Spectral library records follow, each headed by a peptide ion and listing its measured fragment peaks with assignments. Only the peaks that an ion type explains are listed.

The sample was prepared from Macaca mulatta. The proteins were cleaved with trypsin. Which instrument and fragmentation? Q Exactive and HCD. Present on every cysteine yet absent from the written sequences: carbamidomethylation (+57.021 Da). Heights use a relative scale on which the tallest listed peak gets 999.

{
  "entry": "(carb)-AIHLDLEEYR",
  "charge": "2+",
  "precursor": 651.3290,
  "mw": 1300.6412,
  "peaks": [[102.055, 70, "imm(E)"], [110.072, 999, "imm(H)"], [112.087, 22, "imm(R-17)"], [136.076, 173, "imm(Y)"], [158.092, 22, "y1-17"], [175.119, 180, "y1"], [223.156, 133, "internal IH-28"], [228.134, 23, "b2"], [251.150, 240, "internal IH"], [337.196, 82, "a3"], [338.182, 300, "y2"], [365.193, 353, "b3"], [467.224, 24, "y3"], [478.279, 28, "b4"], [537.765, 753, "y8^2"], [593.298, 58, "b5"], [594.305, 99, "y9^2"], [596.267, 64, "y4"], [642.813, 83, "prec-17^2"], [709.349, 185, "y5"], [824.377, 519, "y6"], [937.464, 525, "y7"], [964.466, 25, "b8"], [1074.524, 212, "y8"]]
}
Probability correct: 0.85

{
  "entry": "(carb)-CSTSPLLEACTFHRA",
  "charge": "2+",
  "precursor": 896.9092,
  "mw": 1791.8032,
  "peaks": [[133.043, 258, "imm(C(cam))"], [176.049, 318, "a1"], [183.149, 130, "internal PL-28"], [204.044, 837, "b1"], [211.144, 175, "internal PL"], [246.156, 314, "y2"], [273.065, 103, "b2-18"], [291.075, 202, "b2"], [298.176, 71, "internal SPL"], [324.228, 79, "internal PLL"], [374.113, 560, "b3-18"], [383.216, 261, "y3"], [392.124, 111, "b3"], [453.271, 170, "internal PLLE"], [461.145, 820, "b4-18"], [479.156, 155, "b4"], [530.282, 157, "y4"], [552.768, 88, "y9^2"], [558.202, 98, "b5-18"], [631.332, 152, "y5"], [657.834, 739, "y11^2"], [689.291, 56, "b6"], [701.349, 172, "y12^2"], [751.869, 64, "y13^2"], [791.360, 309, "y6"], [795.390, 112, "y14^2"], [862.399, 534, "y7"], [888.402, 132, "prec-17^2"], [991.442, 691, "y8"], [1104.524, 407, "y9"], [1217.611, 115, "y10"], [1314.663, 999, "y11"], [1401.703, 197, "y12"], [1589.775, 91, "y14"]]
}
Probability correct: 0.90

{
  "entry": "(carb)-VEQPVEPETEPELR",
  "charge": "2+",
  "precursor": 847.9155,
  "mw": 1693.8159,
  "peaks": [[101.071, 84, "imm(Q)"], [102.056, 29, "imm(E)"], [115.087, 180, "a1"], [143.081, 289, "b1"], [169.133, 164, "internal PV-28"], [175.119, 61, "y1"], [197.128, 255, "internal PV"], [201.123, 69, "internal VE-28"], [227.102, 36, "internal EP"], [229.119, 153, "internal VE"], [240.098, 280, "internal EQ-18"], [258.108, 288, "internal EQ"], [272.124, 268, "b2"], [288.203, 91, "y2"], [325.188, 36, "internal QPV"], [326.171, 536, "internal PVE"], [400.182, 142, "b3"], [485.745, 89, "y8^2"], [514.298, 275, "y4"], [643.338, 63, "y5"], [648.327, 270, "y11^2"], [703.348, 103, "y12-18^2"], [744.385, 81, "y6"], [970.484, 999, "y8"], [1099.527, 254, "y9"], [1198.584, 84, "y10"], [1295.650, 495, "y11"]]
}
Probability correct: 0.85

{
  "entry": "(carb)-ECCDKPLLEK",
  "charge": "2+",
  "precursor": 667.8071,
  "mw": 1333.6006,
  "peaks": [[102.055, 400, "imm(E)"], [129.102, 858, "y1-18"], [130.086, 602, "y1-17"], [133.043, 629, "imm(C(cam))"], [145.061, 258, "a1"], [147.113, 989, "y1"], [173.056, 367, "b1"], [211.144, 96, "internal PL"], [243.133, 72, "internal LE"], [244.130, 78, "internal DK"], [258.145, 652, "y2-18"], [276.065, 103, "internal CD"], [276.156, 668, "y2"], [321.069, 104, "internal CC"], [324.229, 111, "internal PLL"], [333.086, 260, "b2"], [389.239, 315, "y3"], [404.160, 46, "internal CDK"], [436.094, 204, "internal CCD"], [452.322, 109, "internal KPLL"], [453.267, 146, "internal PLLE"], [501.768, 150, "y8^2"], [572.777, 122, "y9-18^2"], [573.276, 179, "y9-17^2"], [581.366, 82, "y5-18"], [581.783, 999, "y9^2"], [599.375, 745, "y5"], [659.293, 745, "prec-17^2"], [727.478, 375, "y6"], [842.496, 224, "y7"], [929.344, 79, "b7-17"], [946.376, 76, "b7"], [1002.533, 339, "y8"], [1162.560, 152, "y9"]]
}
Probability correct: 0.90